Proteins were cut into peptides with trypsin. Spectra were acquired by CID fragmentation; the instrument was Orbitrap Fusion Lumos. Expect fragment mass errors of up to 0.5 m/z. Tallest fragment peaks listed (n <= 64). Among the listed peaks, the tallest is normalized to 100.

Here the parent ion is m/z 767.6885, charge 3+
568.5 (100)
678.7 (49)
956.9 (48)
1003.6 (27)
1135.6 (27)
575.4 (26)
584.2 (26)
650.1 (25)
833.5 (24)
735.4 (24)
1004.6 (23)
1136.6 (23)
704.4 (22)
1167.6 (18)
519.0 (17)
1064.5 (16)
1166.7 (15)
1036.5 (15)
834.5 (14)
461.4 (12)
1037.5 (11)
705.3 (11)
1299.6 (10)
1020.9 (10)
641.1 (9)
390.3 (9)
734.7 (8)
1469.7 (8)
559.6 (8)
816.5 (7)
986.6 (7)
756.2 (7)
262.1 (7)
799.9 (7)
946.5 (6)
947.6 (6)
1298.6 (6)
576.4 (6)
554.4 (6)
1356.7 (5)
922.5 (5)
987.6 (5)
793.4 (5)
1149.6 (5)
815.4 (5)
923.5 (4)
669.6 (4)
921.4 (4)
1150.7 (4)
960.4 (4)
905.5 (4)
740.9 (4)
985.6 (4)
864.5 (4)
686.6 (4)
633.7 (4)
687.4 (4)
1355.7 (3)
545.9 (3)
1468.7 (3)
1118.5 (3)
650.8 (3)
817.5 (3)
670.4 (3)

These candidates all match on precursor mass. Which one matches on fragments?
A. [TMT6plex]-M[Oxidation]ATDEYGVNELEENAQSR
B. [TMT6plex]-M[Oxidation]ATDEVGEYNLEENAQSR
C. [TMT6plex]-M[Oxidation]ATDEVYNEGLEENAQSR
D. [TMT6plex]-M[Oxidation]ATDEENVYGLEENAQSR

Choose D, [TMT6plex]-M[Oxidation]ATDEENVYGLEENAQSR.

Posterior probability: 99%
Peak annotations: 262.1 y2; 390.3 y3; 461.4 y4; 519.0 b7^2+; 568.5 b8^2+; 575.4 y5; 576.4 y5 iso1; 584.2 y10^2+; 633.7 y11^2+; 641.1 b9-18^2+; 650.1 b9^2+; 678.7 b10^2+; 704.4 y6; 705.3 y6 iso1; 793.4 b5; 815.4 y7-18; 816.5 y7-17; 817.5 y7-17 iso1; 833.5 y7; 834.5 y7 iso1; 922.5 b6; 946.5 y8; 956.9 b15^2+; 985.6 y9-18; 986.6 y9-17; 987.6 y9-17 iso1; 1003.6 y9; 1020.9 b16^2+; 1036.5 b7; 1037.5 b7 iso1; 1118.5 b8-17; 1135.6 b8; 1136.6 b8 iso1; 1149.6 y10-17; 1150.7 y10-17 iso1; 1166.7 y10; 1298.6 b9; 1355.7 b10; 1468.7 b11